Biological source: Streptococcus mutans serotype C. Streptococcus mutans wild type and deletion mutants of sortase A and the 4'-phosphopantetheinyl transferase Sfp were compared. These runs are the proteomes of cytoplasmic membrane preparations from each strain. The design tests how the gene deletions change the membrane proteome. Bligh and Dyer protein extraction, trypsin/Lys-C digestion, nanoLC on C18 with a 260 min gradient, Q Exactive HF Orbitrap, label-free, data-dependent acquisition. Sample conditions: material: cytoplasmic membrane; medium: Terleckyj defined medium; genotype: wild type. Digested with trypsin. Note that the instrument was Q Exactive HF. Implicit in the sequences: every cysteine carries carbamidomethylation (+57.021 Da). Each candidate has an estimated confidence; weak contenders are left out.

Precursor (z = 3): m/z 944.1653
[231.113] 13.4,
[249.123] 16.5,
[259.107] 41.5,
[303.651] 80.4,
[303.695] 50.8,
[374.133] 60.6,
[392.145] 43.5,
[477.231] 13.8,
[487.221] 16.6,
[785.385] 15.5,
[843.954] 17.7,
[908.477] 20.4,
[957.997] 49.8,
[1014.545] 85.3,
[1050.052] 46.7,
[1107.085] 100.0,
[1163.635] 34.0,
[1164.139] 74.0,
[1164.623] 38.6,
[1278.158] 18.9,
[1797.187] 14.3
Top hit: EFDLLNALVENINQVMTREELLAR
Certainty: 0.90
Not ruled out: none
Modified residues: none | Monoisotopic mass: 2829.4695 Da | Precursor neutral mass: 2829.474 Da | Stretches of unproven order: E1-D3, N11-R24
Peak identities: 249.12 = a(2), 259.11 = b(2)-H2O, 374.13 = b(3)-H2O, 392.15 = b(3), 487.22 = b(4)-H2O, 785.39 = b(7)-H2O, 843.95 = y(14)(2+), 908.48 = y(15)(2+), 958.00 = y(16)(2+), 1014.55 = y(17)(2+), 1050.05 = y(18)(2+), 1107.09 = y(19)(2+), 1163.64 = y(20)(2+), 1164.14 = y(20)(2+) isotope